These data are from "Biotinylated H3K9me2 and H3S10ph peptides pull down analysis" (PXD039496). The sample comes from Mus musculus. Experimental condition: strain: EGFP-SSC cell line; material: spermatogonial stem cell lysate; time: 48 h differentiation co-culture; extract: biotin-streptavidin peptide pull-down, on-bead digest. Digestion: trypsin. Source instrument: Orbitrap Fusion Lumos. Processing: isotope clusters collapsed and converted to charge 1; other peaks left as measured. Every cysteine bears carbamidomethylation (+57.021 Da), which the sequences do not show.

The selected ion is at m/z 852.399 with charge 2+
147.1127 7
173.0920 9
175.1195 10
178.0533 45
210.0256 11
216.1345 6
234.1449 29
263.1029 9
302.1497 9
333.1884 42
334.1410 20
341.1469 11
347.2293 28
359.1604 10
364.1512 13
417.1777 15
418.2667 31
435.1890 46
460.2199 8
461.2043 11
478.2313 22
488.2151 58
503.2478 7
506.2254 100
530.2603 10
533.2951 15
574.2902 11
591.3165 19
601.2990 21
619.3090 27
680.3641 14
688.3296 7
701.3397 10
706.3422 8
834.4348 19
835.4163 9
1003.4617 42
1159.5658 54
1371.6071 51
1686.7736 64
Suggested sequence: PGQFDRPAGVACDASR
Reliability: 85%
Runners-up: another sequence or form - 15%
PTMs: only the fixed ones | Theoretical neutral mass: 1702.7846 Da | Backbone bonds with an ion: 4 of 15 | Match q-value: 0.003 | Protein match: E3 ubiquitin-protein ligase TRIM71 (Trim71, Q1PSW8) | Protein positions: 637-652 | Taxon: Mus musculus | Measured neutral mass: 1702.783 Da
Peaks accounted for:
147.1127 7 ?
173.0920 9 ?
175.1195 10 y1+
178.0533 45 ?
210.0256 11 ?
216.1345 6 ?
234.1449 29 ?
263.1029 9 ?
302.1497 9 ?
333.1884 42 y3+
334.1410 20 ?
341.1469 11 ?
347.2293 28 ?
359.1604 10 ?
364.1512 13 ?
417.1777 15 ?
418.2667 31 ?
435.1890 46 ?
460.2199 8 ?
461.2043 11 ?
478.2313 22 ?
488.2151 58 ?
503.2478 7 ?
506.2254 100 ?
530.2603 10 ?
533.2951 15 ?
574.2902 11 ?
591.3165 19 ?
601.2990 21 ?
619.3090 27 ?
680.3641 14 ?
688.3296 7 ?
701.3397 10 b6+
706.3422 8 ?
834.4348 19 ?
835.4163 9 ?
1003.4617 42 y10+
1159.5658 54 y11+
1371.6071 51 b13+
1686.7736 64 ?